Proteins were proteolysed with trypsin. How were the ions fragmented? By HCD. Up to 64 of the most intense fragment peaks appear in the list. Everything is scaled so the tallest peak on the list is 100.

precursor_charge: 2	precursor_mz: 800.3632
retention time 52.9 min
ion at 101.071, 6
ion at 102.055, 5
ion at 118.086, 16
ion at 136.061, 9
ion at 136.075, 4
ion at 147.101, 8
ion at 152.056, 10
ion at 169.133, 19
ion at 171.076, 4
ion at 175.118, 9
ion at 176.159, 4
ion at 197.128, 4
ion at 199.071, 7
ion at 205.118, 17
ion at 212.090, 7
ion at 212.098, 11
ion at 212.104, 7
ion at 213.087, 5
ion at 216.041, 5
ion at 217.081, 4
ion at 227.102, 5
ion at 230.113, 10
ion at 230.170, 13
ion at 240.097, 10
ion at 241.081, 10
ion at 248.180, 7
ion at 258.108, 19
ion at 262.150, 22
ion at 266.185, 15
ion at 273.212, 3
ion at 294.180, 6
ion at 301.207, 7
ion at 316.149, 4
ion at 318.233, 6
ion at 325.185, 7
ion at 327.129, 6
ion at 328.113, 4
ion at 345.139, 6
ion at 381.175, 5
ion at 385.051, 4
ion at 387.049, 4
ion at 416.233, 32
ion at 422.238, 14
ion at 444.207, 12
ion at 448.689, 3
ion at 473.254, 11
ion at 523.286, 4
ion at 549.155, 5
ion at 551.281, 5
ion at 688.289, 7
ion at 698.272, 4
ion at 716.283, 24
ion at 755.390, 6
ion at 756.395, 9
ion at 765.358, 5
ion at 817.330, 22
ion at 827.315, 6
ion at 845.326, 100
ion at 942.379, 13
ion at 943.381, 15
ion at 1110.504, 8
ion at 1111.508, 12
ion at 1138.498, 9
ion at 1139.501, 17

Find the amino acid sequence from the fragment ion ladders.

The precursor's neutral mass is 1598.712 Da, given m/z 800.3632 and charge 2+.

y series, read from the C-terminus, starting from water plus a proton (19.018):
y1 118.086: +99.068 = V
y2 205.118: +87.032 = S
y 755.390: +550.272 = an unassigned stretch
Last y -> MH+ (whole peptide): 844.33 = an unassigned stretch

b series, read from the N-terminus, beginning at a proton (1.007):
b1 301.207: +300.200 = A with the terminal +229.16
b2 416.233: +115.026 = D
b3 473.254: +57.021 = G
b4 716.283: +243.029 = Y(+79.97)
b5 845.326: +129.043 = E
b6 942.379: +97.053 = P
b8 1138.498: +196.119 = a gap (could be P + V, in either order)

The complement of y 205.118 lies 257.11 from b 1138.498: a gap (could be A + W, or E + Q, in either order)

Sequence with mass gaps: [TMT6plex]-ADGY[Phospho]EP[196.119 Da][257.11 Da]SV.

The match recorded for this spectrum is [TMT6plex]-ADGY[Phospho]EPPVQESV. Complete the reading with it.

- PV: calculated 196.121, observed 196.119
- QE: calculated 257.101, observed 257.11
The whole peptide comes to 1598.707 Da, against 1598.712 measured.

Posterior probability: 99%
Fragment matches: 101.071 is imm. Q | 102.055 is imm. E | 118.086 is y(1)+ | 136.075 is imm. Y | 205.118 is y(2)+ | 216.041 is imm. Y(ph) | 230.170 is cleaved tag | 273.212 is a(1)+ | 294.180 is int(PPV) | 301.207 is b(1)+ | 316.149 is y(3)-H2O+ | 325.185 is int(PVQ) | 327.129 is int(QES-H2O) | 345.139 is int(QES) | 416.233 is b(2)+ | 422.238 is int(PPVQ) | 444.207 is y(4)-H2O+ | 473.254 is b(3)+ | 551.281 is int(PPVQE) | 688.289 is a(4)+ | 698.272 is b(4)-H2O+ | 716.283 is b(4)+ | 755.390 is y(7)+ | 817.330 is a(5)+ | 827.315 is b(5)-H2O+ | 845.326 is b(5)+ | 942.379 is b(6)+ | 943.381 is b(6)+ iso1 | 1110.504 is a(8)+ | 1138.498 is b(8)+